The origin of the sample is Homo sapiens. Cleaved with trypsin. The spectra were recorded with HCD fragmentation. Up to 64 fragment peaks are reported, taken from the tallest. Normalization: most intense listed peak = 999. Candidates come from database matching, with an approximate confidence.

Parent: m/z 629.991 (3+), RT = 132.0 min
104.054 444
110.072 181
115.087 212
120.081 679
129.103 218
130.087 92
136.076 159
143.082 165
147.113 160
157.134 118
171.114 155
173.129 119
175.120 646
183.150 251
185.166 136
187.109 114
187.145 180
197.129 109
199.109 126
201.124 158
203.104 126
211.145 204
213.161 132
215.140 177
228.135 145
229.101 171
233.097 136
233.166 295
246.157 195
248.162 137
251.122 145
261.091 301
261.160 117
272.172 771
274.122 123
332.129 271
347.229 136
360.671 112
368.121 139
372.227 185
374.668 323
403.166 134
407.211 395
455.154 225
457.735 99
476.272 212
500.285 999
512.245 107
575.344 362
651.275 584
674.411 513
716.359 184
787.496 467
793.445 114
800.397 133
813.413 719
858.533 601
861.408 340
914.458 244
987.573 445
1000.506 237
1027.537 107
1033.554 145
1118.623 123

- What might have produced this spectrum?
  DN[Deamidated]HSPVPIITPTDPIDR
Certainty: 0.99

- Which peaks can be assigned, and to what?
  imm(H): 110.07
y1: 175.12
b3: 368.12
b7 2+: 374.67
y7 2+: 407.21
b4: 455.15
y8 2+: 457.74
y4: 500.29
b6: 651.28
y6: 716.36
y7: 813.41
b8: 861.41
y8: 914.46
y9: 1027.54

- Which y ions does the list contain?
  y1, y4, y6, y7, y8 and y9.

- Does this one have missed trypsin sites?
  Count: 0.

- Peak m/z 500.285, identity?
  The identity of the m/z 500.285 peak is y4: the last 4 residues (PIDR), charge 1+.

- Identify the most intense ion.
  You are looking at y4 at m/z 500.285, which corresponds to the last 4 residues (PIDR), charge 1+.